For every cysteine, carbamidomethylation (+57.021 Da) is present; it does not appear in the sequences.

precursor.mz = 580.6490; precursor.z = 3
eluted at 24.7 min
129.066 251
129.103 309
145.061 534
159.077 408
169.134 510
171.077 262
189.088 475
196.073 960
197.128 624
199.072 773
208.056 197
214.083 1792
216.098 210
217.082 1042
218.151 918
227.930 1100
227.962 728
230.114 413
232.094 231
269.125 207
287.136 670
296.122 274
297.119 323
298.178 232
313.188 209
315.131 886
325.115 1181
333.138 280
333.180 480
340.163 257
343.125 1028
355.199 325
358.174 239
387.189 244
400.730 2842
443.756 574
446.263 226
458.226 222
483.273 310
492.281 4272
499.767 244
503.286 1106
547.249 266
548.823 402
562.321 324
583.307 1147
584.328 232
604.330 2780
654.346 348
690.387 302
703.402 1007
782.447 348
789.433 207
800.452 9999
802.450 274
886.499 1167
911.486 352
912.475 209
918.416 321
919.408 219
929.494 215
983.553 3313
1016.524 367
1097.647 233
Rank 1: GATGASQALPPVQHHLR
Est. probability: 0.99
Modified residues: none
Chemical formula: C75H122N26O22
Explained intensity: 24%
Backbone bonds with an ion: 9 of 16
Neutral mass: 1738.925 Da
Assigned peaks:
129.066 251 b2+
129.103 309 ?
145.061 534 ?
159.077 408 ?
169.134 510 ?
171.077 262 ?
189.088 475 ?
196.073 960 ?
197.128 624 ?
199.072 773 ?
208.056 197 ?
214.083 1792 ?
216.098 210 internal GAS
217.082 1042 ?
218.151 918 ?
227.930 1100 ?
227.962 728 ?
230.114 413 b3+
232.094 231 ?
269.125 207 b4-H2O+
287.136 670 b4+
296.122 274 ?
297.119 323 ?
298.178 232 ?
313.188 209 internal QAL
315.131 886 ?
325.115 1181 ?
333.138 280 ?
333.180 480 ?
340.163 257 b5-H2O+
343.125 1028 ?
355.199 325 ?
358.174 239 b5+
387.189 244 ?
400.730 2842 ?
443.756 574 y7++
446.263 226 ?
458.226 222 ?
483.273 310 ?
492.281 4272 y8++
499.767 244 ?
503.286 1106 ?
547.249 266 ?
548.823 402 y9++
562.321 324 y4+
583.307 1147 ?
584.328 232 ?
604.330 2780 ?
654.346 348 ?
690.387 302 y5+
703.402 1007 ?
782.447 348 ?
789.433 207 ?
800.452 9999 ?
802.450 274 ?
886.499 1167 y7+
911.486 352 ?
912.475 209 ?
918.416 321 ?
919.408 219 ?
929.494 215 ?
983.553 3313 y8+
1016.524 367 ?
1097.647 233 ?

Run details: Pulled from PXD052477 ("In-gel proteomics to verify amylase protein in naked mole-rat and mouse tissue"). The study covers Mus musculus and Heterocephalus glaber. Recorded for this sample: extract: in-gel tryptic digest. Proteins were digested with trypsin. Precursors were fragmented using HCD; instrument: Orbitrap Exploris 480.